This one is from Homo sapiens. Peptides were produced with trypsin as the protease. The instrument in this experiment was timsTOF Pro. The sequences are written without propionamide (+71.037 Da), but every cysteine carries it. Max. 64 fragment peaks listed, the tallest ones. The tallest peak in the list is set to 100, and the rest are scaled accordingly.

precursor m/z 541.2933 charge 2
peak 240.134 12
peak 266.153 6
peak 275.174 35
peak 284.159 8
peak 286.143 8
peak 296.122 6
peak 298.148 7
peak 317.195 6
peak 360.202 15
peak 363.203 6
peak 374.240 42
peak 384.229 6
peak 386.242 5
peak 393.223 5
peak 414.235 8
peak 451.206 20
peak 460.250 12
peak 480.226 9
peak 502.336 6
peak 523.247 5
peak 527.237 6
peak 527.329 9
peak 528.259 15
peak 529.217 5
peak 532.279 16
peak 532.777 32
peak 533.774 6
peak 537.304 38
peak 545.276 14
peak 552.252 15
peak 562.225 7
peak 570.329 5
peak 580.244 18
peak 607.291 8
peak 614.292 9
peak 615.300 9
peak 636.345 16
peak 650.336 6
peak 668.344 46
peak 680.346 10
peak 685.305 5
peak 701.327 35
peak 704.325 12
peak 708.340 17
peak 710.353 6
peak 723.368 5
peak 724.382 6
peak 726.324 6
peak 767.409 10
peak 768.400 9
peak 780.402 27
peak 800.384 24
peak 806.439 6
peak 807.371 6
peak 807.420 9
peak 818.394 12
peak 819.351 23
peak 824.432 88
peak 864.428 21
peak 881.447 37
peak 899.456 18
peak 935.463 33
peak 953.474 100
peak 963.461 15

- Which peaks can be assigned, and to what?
    240.134 b2-H2O
  275.174 y3
  374.240 y4
  386.242 a4
  414.235 b4
  532.777 precursor-NH3²⁺
  537.304 y5
  545.276 b5
  668.344 y6
  680.346 a6
  708.340 b6
  767.409 y7
  824.432 y8
  864.428 b8
  935.463 b9
  953.474 y9

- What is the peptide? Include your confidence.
  KEGVMYVGAK - 99%

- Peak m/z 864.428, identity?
  m/z 864.428 = b8; the first 8 residues (KEGVMYVG), charge 1+.